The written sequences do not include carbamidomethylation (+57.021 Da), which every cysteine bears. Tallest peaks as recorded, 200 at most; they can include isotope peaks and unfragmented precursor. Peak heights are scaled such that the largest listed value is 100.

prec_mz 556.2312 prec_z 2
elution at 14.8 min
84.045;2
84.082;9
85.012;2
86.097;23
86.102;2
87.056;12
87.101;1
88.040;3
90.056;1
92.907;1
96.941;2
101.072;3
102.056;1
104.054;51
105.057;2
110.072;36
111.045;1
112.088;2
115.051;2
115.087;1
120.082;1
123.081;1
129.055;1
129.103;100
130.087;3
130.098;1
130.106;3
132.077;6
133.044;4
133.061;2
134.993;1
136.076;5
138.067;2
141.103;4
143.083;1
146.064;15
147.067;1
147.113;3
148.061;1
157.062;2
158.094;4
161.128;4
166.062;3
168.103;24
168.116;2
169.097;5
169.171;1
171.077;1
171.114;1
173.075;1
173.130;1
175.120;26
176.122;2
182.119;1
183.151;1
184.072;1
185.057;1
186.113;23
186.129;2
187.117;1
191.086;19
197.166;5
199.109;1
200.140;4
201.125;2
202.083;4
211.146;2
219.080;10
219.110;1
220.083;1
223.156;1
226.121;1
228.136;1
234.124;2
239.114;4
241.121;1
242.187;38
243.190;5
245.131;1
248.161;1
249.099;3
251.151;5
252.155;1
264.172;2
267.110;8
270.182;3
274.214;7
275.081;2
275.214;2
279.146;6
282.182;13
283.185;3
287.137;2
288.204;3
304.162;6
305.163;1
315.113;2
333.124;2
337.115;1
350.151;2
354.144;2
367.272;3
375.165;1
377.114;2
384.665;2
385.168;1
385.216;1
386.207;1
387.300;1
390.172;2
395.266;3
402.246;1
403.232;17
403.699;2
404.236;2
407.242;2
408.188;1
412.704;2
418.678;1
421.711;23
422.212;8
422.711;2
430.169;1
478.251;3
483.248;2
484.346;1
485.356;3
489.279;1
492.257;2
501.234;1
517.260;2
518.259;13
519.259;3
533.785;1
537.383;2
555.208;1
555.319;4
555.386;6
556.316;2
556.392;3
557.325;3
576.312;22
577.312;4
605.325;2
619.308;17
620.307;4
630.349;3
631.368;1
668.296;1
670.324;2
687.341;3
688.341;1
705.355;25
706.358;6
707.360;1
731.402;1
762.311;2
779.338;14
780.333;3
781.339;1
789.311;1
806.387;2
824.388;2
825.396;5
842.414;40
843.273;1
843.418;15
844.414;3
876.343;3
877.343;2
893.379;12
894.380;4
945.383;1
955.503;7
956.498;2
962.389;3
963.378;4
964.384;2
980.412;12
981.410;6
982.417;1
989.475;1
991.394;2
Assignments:
175.120: y1 +R
304.162: y2 +E
403.232: y3 +V
518.259: y4 +D
619.308: y5 +T
779.338: y6 +C
390.172: y6(2+)
893.379: y7 +N
980.412: y8 +S
219.080: b2 +MS
333.124: b3 +N
158.094: y1-NH3
287.137: y2-NH3
385.216: y3-H2O
386.207: y3-NH3
501.234: y4-NH3
762.311: y6-NH3
963.378: y8-NH3
315.113: b3-H2O
191.086: a2
377.114: internal-CTD
84.045: imm(E-H2O)
87.056: imm(N)
88.040: imm(D)
102.056: imm(E)
104.054: imm(M)
112.088: imm(R-NH3)
133.044: imm(C(cam))
105.057: imm(M)+i
176.122: y1+i
220.083: b2+i
305.163: y2+i
404.236: y3+i
519.259: y4+i
620.307: y5+i
894.380: y7+i
964.384: y8-NH3+i
981.410: y8+i
982.417: y8+2i
Proposed sequence: MSNCTDVER
Confidence in the match: secure
Alternative assignments: none found
Modified residues: only the fixed ones
Chemical formula: C41H70N14O18S2
Mass error: +4.0 ppm
Bond coverage: 8 of 8
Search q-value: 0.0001
Neutral mass: 1110.448 Da

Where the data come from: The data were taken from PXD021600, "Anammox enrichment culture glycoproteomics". Species listed for the study: Candidatus Kuenenia stuttgartensis and Candidatus Brocadia sapporoensis. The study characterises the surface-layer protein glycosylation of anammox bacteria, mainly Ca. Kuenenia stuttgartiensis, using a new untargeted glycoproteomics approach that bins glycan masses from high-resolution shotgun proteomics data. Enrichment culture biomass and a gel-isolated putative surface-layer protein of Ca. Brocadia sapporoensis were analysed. Conditions of this sample: material: enrichment culture biomass. The peptides come from proteins digested with trypsin. How were the spectra acquired? On Q Exactive, using HCD.